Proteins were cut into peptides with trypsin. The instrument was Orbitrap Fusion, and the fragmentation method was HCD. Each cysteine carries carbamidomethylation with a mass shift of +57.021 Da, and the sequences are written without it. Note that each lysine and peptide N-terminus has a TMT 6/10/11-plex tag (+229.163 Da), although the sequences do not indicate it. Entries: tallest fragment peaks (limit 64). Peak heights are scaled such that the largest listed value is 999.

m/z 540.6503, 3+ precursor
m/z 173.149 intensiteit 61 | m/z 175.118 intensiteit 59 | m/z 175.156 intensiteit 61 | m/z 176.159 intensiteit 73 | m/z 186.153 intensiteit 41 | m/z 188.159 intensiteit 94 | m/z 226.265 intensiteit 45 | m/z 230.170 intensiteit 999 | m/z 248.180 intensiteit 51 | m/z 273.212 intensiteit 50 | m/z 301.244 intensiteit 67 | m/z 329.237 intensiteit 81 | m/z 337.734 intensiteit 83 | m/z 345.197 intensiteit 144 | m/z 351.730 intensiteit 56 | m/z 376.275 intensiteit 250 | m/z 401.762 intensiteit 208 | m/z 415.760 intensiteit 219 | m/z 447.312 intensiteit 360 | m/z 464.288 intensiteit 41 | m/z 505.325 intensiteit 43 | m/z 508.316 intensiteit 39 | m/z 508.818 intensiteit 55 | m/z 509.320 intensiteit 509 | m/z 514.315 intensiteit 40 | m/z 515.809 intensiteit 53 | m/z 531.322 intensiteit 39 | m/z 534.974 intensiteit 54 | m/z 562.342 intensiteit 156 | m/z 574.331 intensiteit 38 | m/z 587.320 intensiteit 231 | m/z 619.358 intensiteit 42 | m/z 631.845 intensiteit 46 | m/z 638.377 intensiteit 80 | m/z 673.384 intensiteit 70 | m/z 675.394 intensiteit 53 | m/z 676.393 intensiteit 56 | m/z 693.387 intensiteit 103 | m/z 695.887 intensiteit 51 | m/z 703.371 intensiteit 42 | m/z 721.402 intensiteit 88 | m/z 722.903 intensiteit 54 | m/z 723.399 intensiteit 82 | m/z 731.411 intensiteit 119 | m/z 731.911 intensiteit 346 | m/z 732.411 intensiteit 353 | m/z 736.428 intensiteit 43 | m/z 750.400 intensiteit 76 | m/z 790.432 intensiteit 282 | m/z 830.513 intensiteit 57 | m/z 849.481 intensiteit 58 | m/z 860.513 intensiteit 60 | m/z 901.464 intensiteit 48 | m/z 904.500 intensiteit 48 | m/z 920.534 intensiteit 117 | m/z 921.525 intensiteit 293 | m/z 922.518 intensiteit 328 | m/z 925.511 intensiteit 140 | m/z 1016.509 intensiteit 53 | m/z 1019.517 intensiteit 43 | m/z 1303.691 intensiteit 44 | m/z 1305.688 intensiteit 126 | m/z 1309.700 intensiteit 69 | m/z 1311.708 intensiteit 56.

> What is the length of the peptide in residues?
It has 8 residues.

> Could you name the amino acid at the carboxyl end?
Lysine [K].

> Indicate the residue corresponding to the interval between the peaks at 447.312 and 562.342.
That is a gap of 115.030, so it matches aspartate (D) (residue mass 115.027).

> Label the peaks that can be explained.
y1 +K at 376.275, y2 +A at 447.312, y3 +D at 562.342, y5 +PM at 790.432, y7^2 +KQ at 638.377, b1 +D at 345.197, b2^2 +K at 351.730, b3 +Q at 830.513, b3^2 at 415.760, b4^2 +P at 464.288, b6^2 +MD at 587.320, y6-17 at 901.464, parent-17^3 at 534.974, cleaved tag at 230.170

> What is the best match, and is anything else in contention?
DKQPMDAK
Est. probability: 0.99

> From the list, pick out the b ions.
b1, b2, b3, b4 and b6.

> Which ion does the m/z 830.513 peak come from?
The ion b3 accounts for m/z 830.513: the first 3 residues (DKQ), charge 1+.

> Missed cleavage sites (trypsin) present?
1; cleavage was missed after K2.

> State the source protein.
Hereditary hemochromatosis protein (HFE, Q30201), residues 242 to 249.